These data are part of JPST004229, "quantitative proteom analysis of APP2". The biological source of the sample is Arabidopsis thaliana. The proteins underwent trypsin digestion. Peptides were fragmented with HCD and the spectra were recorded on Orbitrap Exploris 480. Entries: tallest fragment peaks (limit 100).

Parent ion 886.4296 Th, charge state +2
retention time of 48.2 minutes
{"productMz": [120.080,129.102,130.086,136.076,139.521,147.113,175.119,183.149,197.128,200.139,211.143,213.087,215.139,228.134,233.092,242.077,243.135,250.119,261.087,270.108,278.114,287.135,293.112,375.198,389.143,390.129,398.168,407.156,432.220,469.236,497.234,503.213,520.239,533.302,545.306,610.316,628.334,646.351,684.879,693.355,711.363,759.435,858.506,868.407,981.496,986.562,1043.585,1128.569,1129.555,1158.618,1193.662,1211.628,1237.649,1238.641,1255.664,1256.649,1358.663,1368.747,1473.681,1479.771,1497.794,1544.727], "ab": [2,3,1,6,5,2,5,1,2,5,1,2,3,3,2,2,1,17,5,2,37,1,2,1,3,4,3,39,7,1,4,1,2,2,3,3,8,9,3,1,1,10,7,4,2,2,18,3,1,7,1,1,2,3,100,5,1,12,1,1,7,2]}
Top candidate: NIADTEFLGYDSLSAR
Confidence: 0.90
Share of listed intensity explained: 10% | Order taken from the database: N1-I2, T5-E6, G9-D11, S12-A15
Fragment annotation:
120.080 → Imm-F
136.076 → Imm-Y
175.119 → y1
200.139 → a2
228.134 → b2
497.234 → b5-H2O
533.302 → y5
868.407 → y8
981.496 → y9
1128.569 → y10
1358.663 → y12
1473.681 → y13
1544.727 → y14